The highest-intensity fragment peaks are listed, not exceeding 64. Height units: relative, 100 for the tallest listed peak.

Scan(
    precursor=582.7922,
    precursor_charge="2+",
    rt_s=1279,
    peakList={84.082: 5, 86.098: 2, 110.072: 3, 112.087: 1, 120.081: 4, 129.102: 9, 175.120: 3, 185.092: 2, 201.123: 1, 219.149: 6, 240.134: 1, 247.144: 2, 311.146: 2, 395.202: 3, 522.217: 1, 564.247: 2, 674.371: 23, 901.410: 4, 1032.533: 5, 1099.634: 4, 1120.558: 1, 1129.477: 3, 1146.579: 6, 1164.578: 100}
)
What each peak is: {"112.09": "imm. R-NH3", "120.08": "imm. F", "175.12": "y1", "219.15": "a2", "247.14": "b2", "395.20": "y7^2", "674.37": "y6", "901.41": "y8-NH3", "1164.58": "parent"}
Best match: FVEDGTGRQR
Conf.: highly likely, 90%
Mods: none
Precursor error: +1.3 ppm
Intensity explained: 75%
Cleavages seen: 4 of 9
Species: Homo sapiens

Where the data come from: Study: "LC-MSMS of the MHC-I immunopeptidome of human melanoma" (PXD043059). Taxonomy: Homo sapiens. No protease was added before measurement. The instrument in this experiment was orbitrap.